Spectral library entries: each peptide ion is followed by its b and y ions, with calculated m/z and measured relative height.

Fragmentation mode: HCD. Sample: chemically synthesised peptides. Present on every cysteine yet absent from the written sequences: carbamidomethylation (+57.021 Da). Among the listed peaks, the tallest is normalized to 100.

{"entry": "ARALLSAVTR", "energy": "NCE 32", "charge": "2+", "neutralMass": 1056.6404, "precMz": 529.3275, "data": [[830.51, 100, "y8"], [175.12, 93, "y1"], [533.30, 52, "y5"], [646.39, 49, "y6"], [782.49, 48, "b8"], [683.42, 41, "b7"], [883.54, 33, "b9"], [759.47, 30, "y7"], [446.27, 30, "y4"], [228.15, 22, "b2"], [493.81, 10, "y9²⁺"], [612.38, 9, "b6"], [525.35, 8, "b5"], [276.17, 7, "y2"], [442.27, 6, "b9²⁺"], [299.18, 6, "b3"], [375.24, 3, "y3"], [342.21, 3, "b7²⁺"]]}

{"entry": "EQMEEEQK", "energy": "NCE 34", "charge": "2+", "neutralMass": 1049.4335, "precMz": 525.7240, "data": [[793.34, 100, "y6"], [662.30, 77, "y5"], [533.26, 61, "y4"], [147.11, 47, "y1"], [275.17, 26, "y2"], [258.11, 21, "b2"], [404.21, 20, "y3"]]}

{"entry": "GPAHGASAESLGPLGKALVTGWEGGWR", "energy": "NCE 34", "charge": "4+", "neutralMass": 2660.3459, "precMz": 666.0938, "data": [[475.24, 100, "y4"], [604.28, 73, "y5"], [847.38, 59, "y7"], [948.43, 40, "y8"], [865.38, 26, "b10"], [790.36, 23, "y6"], [842.45, 23, "y16²⁺"], [751.39, 20, "b17²⁺"], [807.93, 19, "b18²⁺"], [813.94, 19, "y15²⁺"], [175.12, 17, "y1"], [778.35, 16, "b9"], [1035.49, 15, "b12"], [1231.62, 14, "y11"], [424.20, 13, "y7²⁺"], [1047.50, 13, "y9"], [155.08, 12, "b2"], [978.46, 12, "b11"], [649.31, 12, "b8"], [363.18, 11, "b4"], [433.19, 9, "b10²⁺"], [1160.58, 9, "y10"], [418.22, 9, "y3"], [491.24, 9, "b6"], [578.27, 8, "b7"], [395.69, 8, "y6²⁺"], [708.87, 6, "y13²⁺"], [857.47, 6, "b19²⁺"], [936.50, 5, "b21²⁺"], [389.68, 5, "b9²⁺"], [420.20, 5, "b5"], [361.20, 5, "y2"], [1245.62, 4, "b14"], [474.72, 4, "y8²⁺"], [898.99, 4, "y17²⁺"], [715.87, 4, "b16²⁺"], [518.25, 4, "b12²⁺"], [765.41, 3, "y14²⁺"], [1416.74, 3, "y13"], [542.96, 3, "y15³⁺"], [942.51, 3, "y18²⁺"], [489.74, 2, "b11²⁺"], [680.36, 2, "y12²⁺"], [1302.64, 2, "b15"], [1302.67, 2, "y26²⁺"], [226.12, 2, "b3"], [1359.72, 2, "y12"], [566.77, 2, "b13²⁺"], [651.83, 1, "b15²⁺"], [325.16, 1, "b8²⁺"], [623.31, 1, "b14²⁺"], [1529.82, 1, "y14"], [302.65, 1, "y5²⁺"], [695.37, 1, "y20³⁺"], [238.12, 1, "y4²⁺"], [209.61, 1, "y3²⁺"]]}

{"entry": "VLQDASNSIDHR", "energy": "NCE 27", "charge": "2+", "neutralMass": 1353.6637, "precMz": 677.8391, "data": [[571.76, 100, "y10²⁺"], [1014.46, 67, "y9"], [628.30, 51, "y11²⁺"], [828.40, 49, "y7"], [1142.52, 43, "y10"], [899.43, 34, "y8"], [312.18, 31, "y2"], [213.16, 23, "b2"], [175.12, 15, "y1"], [627.32, 14, "y5"], [450.22, 14, "y8²⁺"]]}

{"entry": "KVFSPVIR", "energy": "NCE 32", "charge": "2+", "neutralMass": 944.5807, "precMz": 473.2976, "data": [[718.42, 100, "y6"], [817.49, 40, "y7"], [571.36, 20, "y5"], [484.32, 14, "y4"], [175.12, 8, "y1"], [228.17, 6, "b2"], [375.24, 1, "b3"], [242.67, 1, "y4²⁺"], [658.39, 1, "b6"], [288.20, 1, "y2"], [462.27, 1, "b4"], [387.27, 1, "y3"], [771.48, 1, "b7"]]}

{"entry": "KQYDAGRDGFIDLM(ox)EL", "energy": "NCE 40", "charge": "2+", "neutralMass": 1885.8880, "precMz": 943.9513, "data": [[683.82, 100, "b12²⁺"], [1366.64, 84, "b12"], [257.16, 65, "b2"], [420.22, 36, "b3"], [934.44, 35, "b8"], [408.18, 34, "y3"], [132.10, 34, "y1"], [1224.59, 25, "y10"], [535.25, 24, "b4"], [1138.53, 24, "b10"], [819.41, 22, "b7"], [991.46, 18, "b9"]]}

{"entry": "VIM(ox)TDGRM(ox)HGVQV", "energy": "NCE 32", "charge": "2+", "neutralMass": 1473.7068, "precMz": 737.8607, "data": [[565.76, 100, "b10²⁺"], [679.32, 73, "b12²⁺"], [615.29, 71, "b11²⁺"], [213.16, 70, "b2"], [246.14, 58, "y2"], [631.78, 57, "y11²⁺"], [688.33, 49, "y12²⁺"], [360.20, 42, "b3"], [1115.53, 36, "y10"], [899.45, 28, "y8"], [1073.49, 20, "b9"], [1229.58, 19, "b11"], [1262.56, 19, "y11"], [539.29, 16, "y5"], [1014.48, 16, "y9"], [537.25, 14, "b9²⁺"], [558.27, 13, "y10²⁺"], [1130.51, 10, "b10"], [936.43, 9, "b8"], [789.39, 9, "b7"], [345.21, 8, "y3"], [402.23, 7, "y4"], [576.27, 6, "b5"], [450.23, 6, "y8²⁺"], [461.24, 4, "b4"], [686.33, 4, "y6"], [507.74, 3, "y9²⁺"], [842.43, 3, "y7"], [118.09, 1, "y1"]]}

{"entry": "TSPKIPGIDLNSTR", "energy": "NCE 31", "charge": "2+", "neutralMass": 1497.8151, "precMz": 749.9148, "data": [[972.51, 100, "y9"], [527.32, 27, "b5"], [655.88, 17, "y12²⁺"], [1085.59, 12, "y10"], [175.12, 6, "y1"], [414.23, 5, "b4"], [590.33, 4, "y5"], [705.35, 3, "y6"], [543.30, 2, "y10²⁺"], [486.76, 1, "y9²⁺"], [875.46, 1, "y8"], [1324.71, 1, "b13"], [1213.69, 1, "y11"], [189.09, 1, "b2"], [699.39, 1, "y13²⁺"], [1136.63, 1, "b11"]]}

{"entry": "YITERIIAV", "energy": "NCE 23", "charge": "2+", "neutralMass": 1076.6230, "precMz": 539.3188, "data": [[801.48, 100, "y7"], [889.51, 38, "b7"], [277.15, 31, "b2"], [189.12, 26, "y2"], [960.55, 20, "b8"], [118.09, 17, "y1"], [776.43, 16, "b6"], [700.44, 9, "y6"], [480.78, 8, "b8²⁺"], [445.26, 8, "b7²⁺"]]}

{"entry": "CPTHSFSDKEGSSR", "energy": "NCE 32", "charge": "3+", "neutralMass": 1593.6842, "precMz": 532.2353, "data": [[535.25, 100, "y5"], [406.20, 89, "y4"], [550.25, 51, "y10²⁺"], [717.83, 39, "y13²⁺"], [332.17, 37, "y6²⁺"], [669.31, 32, "y12²⁺"], [618.78, 32, "y11²⁺"], [865.40, 22, "y8"], [359.14, 19, "b3"], [778.37, 15, "y7"], [730.30, 14, "b6"], [433.20, 14, "y8²⁺"], [1099.50, 14, "y10"], [262.15, 13, "y2"]]}

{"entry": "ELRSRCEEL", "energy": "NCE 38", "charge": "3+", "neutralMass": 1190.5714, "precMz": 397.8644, "data": [[132.10, 100, "y1"], [466.22, 51, "b7²⁺"], [401.70, 44, "b6²⁺"], [321.69, 31, "b5²⁺"], [243.13, 17, "b2"], [530.75, 16, "b8²⁺"]]}

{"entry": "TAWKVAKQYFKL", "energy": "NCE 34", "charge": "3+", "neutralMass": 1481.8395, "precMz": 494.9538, "data": [[173.09, 100, "b2"], [260.20, 98, "y2"], [996.59, 50, "y8"], [562.84, 50, "y9²⁺"], [132.10, 49, "y1"], [655.88, 48, "y10²⁺"], [570.33, 38, "y4"], [897.52, 37, "y7"], [407.27, 31, "y3"], [586.33, 21, "b5"], [698.39, 20, "y5"], [826.48, 18, "y6"], [359.17, 17, "b3"], [498.80, 17, "y8²⁺"], [657.37, 16, "b6"], [691.40, 16, "y11²⁺"], [1124.68, 13, "y9"], [449.26, 9, "y7²⁺"], [413.74, 8, "y6²⁺"], [487.27, 6, "b4"], [785.47, 6, "b7"], [676.38, 5, "b11²⁺"], [913.53, 3, "b8"], [349.70, 3, "y5²⁺"], [612.33, 3, "b10²⁺"], [285.67, 2, "y4²⁺"]]}